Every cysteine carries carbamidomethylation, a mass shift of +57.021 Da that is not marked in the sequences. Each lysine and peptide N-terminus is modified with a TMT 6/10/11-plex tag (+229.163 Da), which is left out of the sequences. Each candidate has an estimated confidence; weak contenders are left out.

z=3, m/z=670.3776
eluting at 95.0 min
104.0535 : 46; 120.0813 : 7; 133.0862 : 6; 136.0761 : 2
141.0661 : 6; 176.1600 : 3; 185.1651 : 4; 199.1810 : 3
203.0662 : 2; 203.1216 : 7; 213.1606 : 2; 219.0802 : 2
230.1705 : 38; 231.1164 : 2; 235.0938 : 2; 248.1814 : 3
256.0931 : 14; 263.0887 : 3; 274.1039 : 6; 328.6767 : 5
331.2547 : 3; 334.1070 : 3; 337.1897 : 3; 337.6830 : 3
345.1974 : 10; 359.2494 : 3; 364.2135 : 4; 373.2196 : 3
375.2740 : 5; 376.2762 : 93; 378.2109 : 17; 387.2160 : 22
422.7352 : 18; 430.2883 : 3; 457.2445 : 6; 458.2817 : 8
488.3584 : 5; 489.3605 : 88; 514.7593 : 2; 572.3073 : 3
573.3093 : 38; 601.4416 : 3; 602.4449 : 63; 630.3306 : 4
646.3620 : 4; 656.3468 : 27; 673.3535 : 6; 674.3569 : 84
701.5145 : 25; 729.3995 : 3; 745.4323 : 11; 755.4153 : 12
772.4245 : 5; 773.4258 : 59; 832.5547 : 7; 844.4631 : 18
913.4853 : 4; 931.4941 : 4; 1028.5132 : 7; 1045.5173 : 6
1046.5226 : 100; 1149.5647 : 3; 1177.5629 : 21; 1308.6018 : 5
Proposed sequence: DLDTVASDMMVLLK
Match confidence: very high, 99%
PTMs: only the fixed ones
Formula: C82[13C]8H155N17[15N]2O27S2
Theoretical neutral mass: 2008.0990 Da
Explained intensity: 84%
Bonds covered: 13 of 13
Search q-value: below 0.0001
Peak labels:
1046.5226: b8
376.2762: y1
489.3605: y2
674.3569: b4
602.4449: y3
773.4258: b5
104.0535: Imm-M
573.3093: b3
230.1705: cleaved tag
656.3468: b4-H2O
701.5145: y4
1177.5629: b9
844.4631: b6
256.0931: internal-ASD-H2O
755.4153: b5-H2O
745.4323: a5
345.1974: b1
458.2817: b2
1028.5132: b8-H2O
832.5547: y5
203.1216: internal-MV-CO
274.1039: internal-ASD
1308.6018: b10
931.4941: b7
185.1651: internal-VL-CO
646.3620: a4
913.4853: b7-H2O
263.0887: internal-MM
1149.5647: a9
359.2494: y1-NH3
334.1070: internal-SDM
430.2883: a2
213.1606: internal-VL
235.0938: internal-MM-CO
203.0662: internal-SD
231.1164: internal-MV

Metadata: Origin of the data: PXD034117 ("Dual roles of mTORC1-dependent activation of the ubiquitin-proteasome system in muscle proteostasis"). Organism of origin: Mus musculus. The sample: material: skeletal muscle. The proteins were cleaved with trypsin. Measurements were performed with Q Exactive HF as the instrument.